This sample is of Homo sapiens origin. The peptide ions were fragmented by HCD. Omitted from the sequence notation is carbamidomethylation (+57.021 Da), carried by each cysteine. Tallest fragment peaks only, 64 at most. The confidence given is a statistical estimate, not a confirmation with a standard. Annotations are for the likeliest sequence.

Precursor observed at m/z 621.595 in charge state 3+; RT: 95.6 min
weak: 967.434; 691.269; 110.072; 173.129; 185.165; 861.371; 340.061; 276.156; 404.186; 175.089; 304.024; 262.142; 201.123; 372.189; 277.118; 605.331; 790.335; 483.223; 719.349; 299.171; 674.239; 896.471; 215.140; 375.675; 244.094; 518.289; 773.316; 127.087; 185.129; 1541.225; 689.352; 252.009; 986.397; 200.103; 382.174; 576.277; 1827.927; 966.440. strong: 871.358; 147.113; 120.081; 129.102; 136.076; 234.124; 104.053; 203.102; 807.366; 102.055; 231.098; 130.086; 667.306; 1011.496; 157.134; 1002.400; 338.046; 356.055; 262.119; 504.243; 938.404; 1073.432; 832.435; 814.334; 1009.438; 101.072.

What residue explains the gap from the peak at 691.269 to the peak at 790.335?
The residue matching the gap of 99.066 is valine (V), residue mass 99.068.

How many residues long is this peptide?
17 residues in total.

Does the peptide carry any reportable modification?
Yes. Mods: oxidation on M12.

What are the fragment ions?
{"871.358": "y7", "147.113": "y1", "120.081": "imm. F", "129.102": "y1-H2O", "136.076": "imm. Y", "234.124": "a2", "104.053": "imm. M", "807.366": "y7-CH4SO", "102.055": "imm. E", "130.086": "y1-NH3", "667.306": "y5", "1002.400": "y8", "262.119": "b2", "504.243": "y4", "938.404": "y8-CH4SO", "1073.432": "y9", "814.334": "y6", "1009.438": "y9-CH4SO", "101.072": "imm. Q", "691.269": "b7", "861.371": "b9", "262.142": "y2", "372.189": "y3-H2O", "277.118": "internal FE", "790.335": "b8", "674.239": "b7-NH3", "244.094": "internal QD", "773.316": "b8-NH3"}

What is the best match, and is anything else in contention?
NFEEGGGVAMGM[Oxidation]YNQDK (confidence 99%)

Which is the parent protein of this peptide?
Isocitrate dehydrogenase [NADP] cytoplasmic (IDH1, O75874), residues 171 to 187.

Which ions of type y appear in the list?
y1, y2, y4, y5, y6, y7, y8 and y9.

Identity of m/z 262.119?
m/z 262.119 is assigned as b2, that is, the first 2 residues (NF), charge 1+.